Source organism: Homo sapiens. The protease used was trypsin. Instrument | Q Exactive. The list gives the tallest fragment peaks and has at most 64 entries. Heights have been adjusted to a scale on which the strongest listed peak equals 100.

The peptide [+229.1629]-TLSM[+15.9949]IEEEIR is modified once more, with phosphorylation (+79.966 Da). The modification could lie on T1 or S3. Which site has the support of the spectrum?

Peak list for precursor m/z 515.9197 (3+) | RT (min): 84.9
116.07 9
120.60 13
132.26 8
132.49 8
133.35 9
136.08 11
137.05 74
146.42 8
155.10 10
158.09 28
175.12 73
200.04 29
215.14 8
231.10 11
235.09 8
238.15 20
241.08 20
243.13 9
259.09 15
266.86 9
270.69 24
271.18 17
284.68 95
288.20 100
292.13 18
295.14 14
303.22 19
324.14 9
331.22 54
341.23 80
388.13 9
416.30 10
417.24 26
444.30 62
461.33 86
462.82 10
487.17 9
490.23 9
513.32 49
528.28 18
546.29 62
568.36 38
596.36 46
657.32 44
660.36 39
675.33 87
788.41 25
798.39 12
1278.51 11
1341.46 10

[+229.1629]-TLS[+79.9663]M[+15.9949]IEEEIR, modified at S3. With the modification on S3 there is a fit to b1 at 331.22 and b2 at 444.30; with it on T1 there is not.

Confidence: 99%
Interpreted peaks:
- y1 +R, 175.12
- y2 +I, 288.20
- y3 +E, 417.24
- y4 +E, 546.29
- y5 +E, 675.33
- y6 +I, 788.41
- b1 +[+229.1629]-T, 331.22
- b2 +L, 444.30
- y1-NH3, 158.09
- y2-NH3, 271.18
- y4-H2O, 528.28
- y5-H2O, 657.32
- b3-H3PO4, 513.32
- b4-H3PO4, 660.36
- a1, 303.22
- a2, 416.30
- IE-CO internal, 215.14
- EE-CO internal, 231.10
- EE-H2O internal, 241.08
- IE internal, 243.13
- EE internal, 259.09
- EEE internal, 388.13